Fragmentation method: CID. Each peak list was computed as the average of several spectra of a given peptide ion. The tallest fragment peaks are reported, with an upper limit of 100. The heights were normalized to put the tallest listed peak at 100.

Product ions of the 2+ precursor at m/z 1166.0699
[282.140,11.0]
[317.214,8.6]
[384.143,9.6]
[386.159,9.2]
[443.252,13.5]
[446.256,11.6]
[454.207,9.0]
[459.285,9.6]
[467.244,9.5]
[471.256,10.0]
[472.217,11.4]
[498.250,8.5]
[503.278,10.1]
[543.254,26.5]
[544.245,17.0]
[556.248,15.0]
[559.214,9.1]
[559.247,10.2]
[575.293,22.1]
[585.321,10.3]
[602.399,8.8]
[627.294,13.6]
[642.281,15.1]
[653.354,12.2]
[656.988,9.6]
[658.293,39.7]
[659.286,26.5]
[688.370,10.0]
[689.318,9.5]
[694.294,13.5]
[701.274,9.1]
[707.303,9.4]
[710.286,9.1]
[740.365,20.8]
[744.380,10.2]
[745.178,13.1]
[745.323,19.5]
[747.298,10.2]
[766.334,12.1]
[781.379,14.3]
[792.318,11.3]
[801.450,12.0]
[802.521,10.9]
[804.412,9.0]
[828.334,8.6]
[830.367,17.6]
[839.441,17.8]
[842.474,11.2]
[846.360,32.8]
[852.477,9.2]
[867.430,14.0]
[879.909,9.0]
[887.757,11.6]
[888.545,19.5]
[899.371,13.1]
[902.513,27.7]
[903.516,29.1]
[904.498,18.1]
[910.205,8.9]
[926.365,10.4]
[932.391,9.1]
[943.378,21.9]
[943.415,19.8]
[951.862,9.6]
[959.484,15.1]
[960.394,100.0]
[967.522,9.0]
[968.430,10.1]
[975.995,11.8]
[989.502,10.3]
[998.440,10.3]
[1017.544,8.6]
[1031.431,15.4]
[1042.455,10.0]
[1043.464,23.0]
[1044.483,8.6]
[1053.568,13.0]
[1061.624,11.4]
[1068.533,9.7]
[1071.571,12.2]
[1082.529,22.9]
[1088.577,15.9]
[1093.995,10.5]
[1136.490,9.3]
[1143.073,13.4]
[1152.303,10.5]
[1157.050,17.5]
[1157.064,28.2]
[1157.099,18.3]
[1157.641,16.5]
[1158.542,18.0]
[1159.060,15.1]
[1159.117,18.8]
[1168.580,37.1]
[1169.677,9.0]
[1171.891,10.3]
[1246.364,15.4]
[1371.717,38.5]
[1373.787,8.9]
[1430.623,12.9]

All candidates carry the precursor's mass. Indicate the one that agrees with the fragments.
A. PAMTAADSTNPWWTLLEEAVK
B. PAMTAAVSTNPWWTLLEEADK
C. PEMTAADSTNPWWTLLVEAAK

The peptide is PAMTAADSTNPWWTLLEEAVK (A). Match counts for b and y ions: 14 for A, 2 for B and 0 for C.

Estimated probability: 0.99
Fragment assignments: y3 at 317.214, y4 at 446.256, y5 at 575.293, y6 at 688.370, y7 at 801.450, y8 at 902.513, y9 at 1088.577, y11 at 1371.717, b5 at 472.217, b6 at 543.254, b7 at 658.293, b8 at 745.323, b9 at 846.360, b10 at 960.394, y9-NH3 at 1071.571, b5-H2O at 454.207, b9-H2O at 828.334, b10-NH3 at 943.378, precursor-H2O 2+ at 1157.064, b7 M+1 at 659.286, y8 M+1 at 903.516